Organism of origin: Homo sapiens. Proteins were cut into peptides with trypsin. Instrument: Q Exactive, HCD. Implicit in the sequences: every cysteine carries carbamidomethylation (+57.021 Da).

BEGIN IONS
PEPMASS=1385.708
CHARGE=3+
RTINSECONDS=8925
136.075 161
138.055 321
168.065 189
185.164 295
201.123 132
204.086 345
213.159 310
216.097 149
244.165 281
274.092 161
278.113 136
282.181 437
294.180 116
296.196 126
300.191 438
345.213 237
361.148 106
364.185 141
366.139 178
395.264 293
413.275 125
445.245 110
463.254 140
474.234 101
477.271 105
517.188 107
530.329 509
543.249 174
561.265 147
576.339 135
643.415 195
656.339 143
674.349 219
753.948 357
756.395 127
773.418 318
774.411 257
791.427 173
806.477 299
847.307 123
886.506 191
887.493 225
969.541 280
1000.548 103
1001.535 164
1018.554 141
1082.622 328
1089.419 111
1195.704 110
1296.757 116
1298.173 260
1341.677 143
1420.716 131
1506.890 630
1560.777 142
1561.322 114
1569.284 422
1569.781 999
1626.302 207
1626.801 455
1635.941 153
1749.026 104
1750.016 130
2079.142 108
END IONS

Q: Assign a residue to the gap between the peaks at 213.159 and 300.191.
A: A gap of 87.032 fits serine (S), residue mass 87.032.

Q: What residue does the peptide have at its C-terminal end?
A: K, that is, lysine.

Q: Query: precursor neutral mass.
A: Computed: 4154.102 Da. Method: (m/z − 1.00728) × 3.

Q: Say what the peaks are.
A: y2 = 244.165, y3 = 345.213, y5 = 530.329, y6 = 643.415, y7 = 806.477, y8 = 969.541, y9 = 1082.622, y10 = 1195.704, y11 = 1296.757, y13 = 1506.890, y13(2+) = 753.948, y14 = 1635.941, y15 = 1749.026, y18 = 2079.142, y22(2+) = 1298.173, y23(2+) = 1341.677, y25(2+) = 1420.716, y28(2+) = 1569.284, y29(2+) = 1626.302, b2 = 213.159, b3 = 300.191, b4 = 413.275, b5 = 576.339, b7 = 791.427, b9 = 1018.554, b15 = 1560.777, b3-H2O = 282.181, b4-H2O = 395.264, b7-H2O = 773.418, b8-H2O = 886.506, b8-NH3 = 887.493, b9-H2O = 1000.548, b9-NH3 = 1001.535, a2 = 185.164, internal LS = 201.123, internal NT = 216.097, internal YN = 278.113, internal SLY = 364.185, internal LSLY = 477.271, internal PCCV = 517.188, imm Y = 136.075, y28(2+) isotope = 1569.781, y29(2+) isotope = 1626.801, y15 isotope = 1750.016

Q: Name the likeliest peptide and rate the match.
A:
- VLSLYNTINPEASASPCCVSQDLEPLTILYYIGKTPK (99%)

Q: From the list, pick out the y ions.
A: y2, y3, y5, y6, y7, y8, y9, y10, y11, y13, y14, y15, y18, y22, y23, y25, y28 and y29.

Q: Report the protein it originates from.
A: Transforming growth factor beta-2 proprotein (TGFB2, P61812), residues 363 to 399.

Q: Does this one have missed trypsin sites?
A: Yes: after K34 (1 in all).